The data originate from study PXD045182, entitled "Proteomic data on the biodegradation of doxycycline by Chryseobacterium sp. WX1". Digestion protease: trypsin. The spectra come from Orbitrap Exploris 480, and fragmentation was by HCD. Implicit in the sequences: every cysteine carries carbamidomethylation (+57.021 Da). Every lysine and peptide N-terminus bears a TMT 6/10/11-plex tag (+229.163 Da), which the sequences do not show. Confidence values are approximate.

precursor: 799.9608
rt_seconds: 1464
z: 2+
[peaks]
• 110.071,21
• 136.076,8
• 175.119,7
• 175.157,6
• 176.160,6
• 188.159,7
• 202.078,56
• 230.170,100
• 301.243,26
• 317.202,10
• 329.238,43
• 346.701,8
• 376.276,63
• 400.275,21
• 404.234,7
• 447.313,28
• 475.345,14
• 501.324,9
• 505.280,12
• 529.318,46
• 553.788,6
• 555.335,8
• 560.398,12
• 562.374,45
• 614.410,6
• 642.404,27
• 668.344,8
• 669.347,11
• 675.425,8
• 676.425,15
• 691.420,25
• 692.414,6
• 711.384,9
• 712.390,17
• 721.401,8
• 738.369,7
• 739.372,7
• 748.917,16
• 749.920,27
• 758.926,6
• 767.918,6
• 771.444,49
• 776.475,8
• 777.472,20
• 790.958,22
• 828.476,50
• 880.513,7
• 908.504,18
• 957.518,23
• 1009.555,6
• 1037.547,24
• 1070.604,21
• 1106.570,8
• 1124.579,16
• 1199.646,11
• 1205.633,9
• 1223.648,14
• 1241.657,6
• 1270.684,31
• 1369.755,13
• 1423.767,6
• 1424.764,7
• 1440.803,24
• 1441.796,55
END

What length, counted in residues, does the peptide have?
The peptide is 10 residues long.

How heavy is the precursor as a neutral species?
1597.907 Da, obtained as 2 × (m/z − 1.00728).

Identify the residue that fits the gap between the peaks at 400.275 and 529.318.
Subtraction gives 129.043, which matches the residue mass of glutamate (E) (129.043).

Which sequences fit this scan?
VAELEHESVK
Posterior probability: 99%

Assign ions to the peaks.
376.276: y1, 475.345: y2, 562.374: y3, 691.420: y4, 828.476: y5, 957.518: y6, 1070.604: y7, 1199.646: y8, 1270.684: y9, 329.238: b1, 400.275: b2, 529.318: b3, 642.404: b4, 771.444: b5, 908.504: b6, 1037.547: b7, 1124.579: b8, 1223.648: b9, 1106.570: b8-H2O, 553.788: b8-H2O²⁺, 1205.633: b9-H2O, 301.243: a1, 501.324: a3, 614.410: a4, 880.513: a6, 1009.555: a7, 790.958: precursor-H2O²⁺, 110.071: immonium H, 230.170: intact tag

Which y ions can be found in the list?
y1, y2, y3, y4, y5, y6, y7, y8 and y9.

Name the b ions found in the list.
b1, b2, b3, b4, b5, b6, b7, b8 and b9.

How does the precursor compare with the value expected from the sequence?
The theoretical m/z is 799.9613, which gives an error of -0.7 ppm.